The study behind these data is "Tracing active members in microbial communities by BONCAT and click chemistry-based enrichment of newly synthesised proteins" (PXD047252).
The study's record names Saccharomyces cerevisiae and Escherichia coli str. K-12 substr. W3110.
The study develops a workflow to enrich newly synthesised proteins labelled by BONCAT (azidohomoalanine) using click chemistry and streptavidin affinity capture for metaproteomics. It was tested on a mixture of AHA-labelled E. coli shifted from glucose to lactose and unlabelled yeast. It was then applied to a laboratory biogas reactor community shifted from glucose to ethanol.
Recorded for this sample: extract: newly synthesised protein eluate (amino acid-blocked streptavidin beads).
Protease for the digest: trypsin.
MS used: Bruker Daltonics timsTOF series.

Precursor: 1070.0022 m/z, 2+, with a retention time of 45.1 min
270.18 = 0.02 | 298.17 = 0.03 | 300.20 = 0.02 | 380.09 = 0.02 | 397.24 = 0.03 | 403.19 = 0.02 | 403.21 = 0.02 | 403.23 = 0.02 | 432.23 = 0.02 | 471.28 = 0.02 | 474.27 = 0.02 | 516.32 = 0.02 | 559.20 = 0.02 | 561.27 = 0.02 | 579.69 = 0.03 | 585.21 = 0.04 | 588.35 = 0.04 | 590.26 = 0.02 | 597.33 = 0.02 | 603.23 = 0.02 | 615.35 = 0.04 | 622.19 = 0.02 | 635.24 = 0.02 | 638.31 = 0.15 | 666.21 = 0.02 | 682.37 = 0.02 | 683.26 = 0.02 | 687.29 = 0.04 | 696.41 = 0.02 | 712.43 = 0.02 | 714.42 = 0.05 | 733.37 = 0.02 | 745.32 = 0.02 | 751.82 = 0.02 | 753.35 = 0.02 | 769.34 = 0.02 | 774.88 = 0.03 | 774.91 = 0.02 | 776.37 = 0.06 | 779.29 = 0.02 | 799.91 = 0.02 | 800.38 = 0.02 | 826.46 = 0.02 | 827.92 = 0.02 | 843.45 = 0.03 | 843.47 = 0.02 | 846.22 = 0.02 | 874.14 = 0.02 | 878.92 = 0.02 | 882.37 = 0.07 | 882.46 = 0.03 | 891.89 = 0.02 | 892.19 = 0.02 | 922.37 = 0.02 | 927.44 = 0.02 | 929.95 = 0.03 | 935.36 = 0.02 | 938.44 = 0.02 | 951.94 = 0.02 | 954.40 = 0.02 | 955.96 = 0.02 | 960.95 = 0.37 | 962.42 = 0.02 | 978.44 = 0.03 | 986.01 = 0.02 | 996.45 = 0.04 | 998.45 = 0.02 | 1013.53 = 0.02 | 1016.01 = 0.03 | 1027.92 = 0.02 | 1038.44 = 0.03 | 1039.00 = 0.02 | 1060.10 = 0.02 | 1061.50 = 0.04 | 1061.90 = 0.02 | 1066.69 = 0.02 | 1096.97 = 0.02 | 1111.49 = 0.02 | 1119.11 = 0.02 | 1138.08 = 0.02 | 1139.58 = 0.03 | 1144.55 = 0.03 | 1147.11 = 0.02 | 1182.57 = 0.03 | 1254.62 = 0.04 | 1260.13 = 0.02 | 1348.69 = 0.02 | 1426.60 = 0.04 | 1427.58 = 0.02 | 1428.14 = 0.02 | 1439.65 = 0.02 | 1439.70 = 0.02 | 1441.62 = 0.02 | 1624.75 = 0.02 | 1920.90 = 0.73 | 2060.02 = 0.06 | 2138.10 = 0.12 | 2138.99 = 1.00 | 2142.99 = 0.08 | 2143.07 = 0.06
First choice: FAPSLVVEDADIDEGMQRF
Confidence: confident
Not ruled out: none
Modified residues: none | Formula: C94H143N23O32S | Theoretical neutral mass: 2137.9990 Da | Species: Escherichia coli | Observed mass: 2137.990 Da | Cleavage: one end was not made by the enzyme
Peak identities: 638.31 [y5], 882.37 [y7], 1920.90 [y17], 960.95 [y17++], 996.45 [y18++], 403.19 [b4], 615.35 [b6], 714.42 [b7], 843.47 [b8], 1144.55 [b11], 432.23 [y3-H2O], 978.44 [y8-NH3], 951.94 [y17-H2O++], 597.33 [b6-H2O], 696.41 [b7-H2O], 1061.50 [p-NH3++]